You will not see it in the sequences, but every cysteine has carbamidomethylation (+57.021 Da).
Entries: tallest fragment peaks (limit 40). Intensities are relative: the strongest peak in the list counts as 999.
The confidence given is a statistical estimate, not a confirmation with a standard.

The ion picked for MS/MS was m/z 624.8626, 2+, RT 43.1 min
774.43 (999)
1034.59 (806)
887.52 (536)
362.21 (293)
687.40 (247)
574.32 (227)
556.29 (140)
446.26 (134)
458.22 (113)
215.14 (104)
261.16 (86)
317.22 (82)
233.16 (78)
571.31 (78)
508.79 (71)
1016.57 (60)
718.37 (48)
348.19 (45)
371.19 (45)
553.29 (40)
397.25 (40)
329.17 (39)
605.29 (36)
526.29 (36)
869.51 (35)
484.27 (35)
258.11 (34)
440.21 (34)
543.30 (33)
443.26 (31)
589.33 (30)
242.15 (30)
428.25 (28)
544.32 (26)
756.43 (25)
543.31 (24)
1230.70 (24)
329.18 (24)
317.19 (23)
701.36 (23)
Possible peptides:
* TLFLSLQELGK	firm
Calculated monoisotopic mass: 1247.7125 Da | Intensity explained: 84% | Organism: Caulobacter vibrioides
Explained peaks: 215.14 (b2); 233.16 (internal LF-CO); 242.15 (internal LQ); 258.11 (internal QE); 261.16 (internal LF); 317.22 (y3); 329.18 (internal SLQ); 362.21 (b3); 371.19 (internal LQE); 428.25 (y4-H2O); 446.26 (y4); 458.22 (internal SLQE); 484.27 (internal LQEL); 508.79 (y9-H2O^2); 574.32 (y5); 687.40 (y6); 774.43 (y7); 869.51 (y8-H2O); 887.52 (y8); 1016.57 (y9-H2O); 1034.59 (y9)

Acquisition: Taxonomy: Caulobacter vibrioides NA1000. Experimental condition: strain: NA1000; material: whole cells. The sample was digested using trypsin. Source instrument: timsTOF Pro.